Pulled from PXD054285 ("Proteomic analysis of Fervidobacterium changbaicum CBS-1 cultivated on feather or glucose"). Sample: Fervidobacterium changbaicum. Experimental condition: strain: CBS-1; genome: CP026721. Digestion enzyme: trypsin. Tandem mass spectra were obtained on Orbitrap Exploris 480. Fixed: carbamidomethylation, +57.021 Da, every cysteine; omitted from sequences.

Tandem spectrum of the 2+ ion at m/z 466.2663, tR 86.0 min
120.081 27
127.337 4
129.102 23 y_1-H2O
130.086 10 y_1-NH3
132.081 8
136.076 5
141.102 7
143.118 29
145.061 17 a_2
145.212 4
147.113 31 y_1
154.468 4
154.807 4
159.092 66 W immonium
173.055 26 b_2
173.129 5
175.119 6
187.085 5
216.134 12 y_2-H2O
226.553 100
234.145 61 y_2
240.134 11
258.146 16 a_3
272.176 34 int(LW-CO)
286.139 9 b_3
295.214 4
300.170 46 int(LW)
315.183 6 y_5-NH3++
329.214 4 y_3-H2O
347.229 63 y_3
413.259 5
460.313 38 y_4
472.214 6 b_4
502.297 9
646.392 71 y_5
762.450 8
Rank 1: DGLWILSK (very high)
PTMs: none; Chemical formula: C44H70N10O12; Precursor mass error: +0.6 ppm; Bonds covered: 6 of 7; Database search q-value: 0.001; Protein: ATPase (CBS1_08875, A0ABX5QVJ1); Order not shown by the fragments: D1-G2